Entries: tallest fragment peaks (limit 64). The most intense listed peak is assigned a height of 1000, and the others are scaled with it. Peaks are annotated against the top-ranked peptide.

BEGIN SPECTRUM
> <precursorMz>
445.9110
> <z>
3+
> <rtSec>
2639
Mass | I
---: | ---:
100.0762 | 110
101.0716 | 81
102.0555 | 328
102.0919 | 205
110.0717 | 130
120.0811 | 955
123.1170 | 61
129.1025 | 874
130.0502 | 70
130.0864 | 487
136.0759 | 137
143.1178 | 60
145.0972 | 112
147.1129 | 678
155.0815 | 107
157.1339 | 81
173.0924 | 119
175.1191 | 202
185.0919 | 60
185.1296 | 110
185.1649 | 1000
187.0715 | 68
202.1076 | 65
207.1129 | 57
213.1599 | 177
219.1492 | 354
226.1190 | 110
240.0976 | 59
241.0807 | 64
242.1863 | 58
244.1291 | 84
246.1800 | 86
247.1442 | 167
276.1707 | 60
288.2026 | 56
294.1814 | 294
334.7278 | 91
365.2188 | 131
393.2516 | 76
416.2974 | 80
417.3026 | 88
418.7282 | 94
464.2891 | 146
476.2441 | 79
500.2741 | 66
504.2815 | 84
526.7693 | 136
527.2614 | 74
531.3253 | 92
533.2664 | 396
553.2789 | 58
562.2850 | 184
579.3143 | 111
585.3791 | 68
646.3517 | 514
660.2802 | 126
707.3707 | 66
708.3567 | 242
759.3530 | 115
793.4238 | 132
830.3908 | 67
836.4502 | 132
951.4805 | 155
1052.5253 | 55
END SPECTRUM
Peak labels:
| m/z | ion |
|---|---|
| 147.1129 | y1+ +K |
| 294.1814 | y2+ +F |
| 365.2188 | y3+ +A |
| 464.2891 | y4+ +V |
| 579.3143 | y5+ +D |
| 708.3567 | y6+ +E |
| 836.4502 | y7+ +K |
| 418.7282 | y7++ |
| 951.4805 | y8+ +D |
| 476.2441 | y8++ |
| 1052.5253 | y9+ +T |
| 526.7693 | y9++ |
| 562.2850 | y10++ +A |
| 213.1599 | b2+ +VI |
| 500.2741 | b5+ +ATD |
| 129.1025 | y1-H2O+ |
| 130.0864 | y1-NH3+ |
| 276.1707 | y2-H2O+ |
| 553.2789 | y10-H2O++ |
| 185.1649 | a2+ |
| 145.0972 | AT-CO internal |
| 155.0815 | AT-H2O internal |
| 157.1339 | IA-CO internal |
| 173.0924 | AT internal |
| 185.1296 | IA internal |
| 244.1291 | DK internal |
| 102.0555 | imm. E |
| 120.0811 | imm. F |
Best match: VIATDKEDVAFK
Confidence: 0.99
Runners-up: none
PTMs: none
Molecular formula: C60H98N14O20
Calculated monoisotopic mass: 1334.7082 Da
Error: +2.2 ppm
Bonds covered: 10 of 11
Neutral mass: 1334.711 Da
Order not shown by the fragments: V1-I2

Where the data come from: Species sampled: Homo sapiens. Experimental condition: material: colon mucosa biopsy (sigmoid); clinical group: healthy control; method: nanoLC C18, Q Exactive Plus, positive DDA, label-free. Dissociation method: HCD.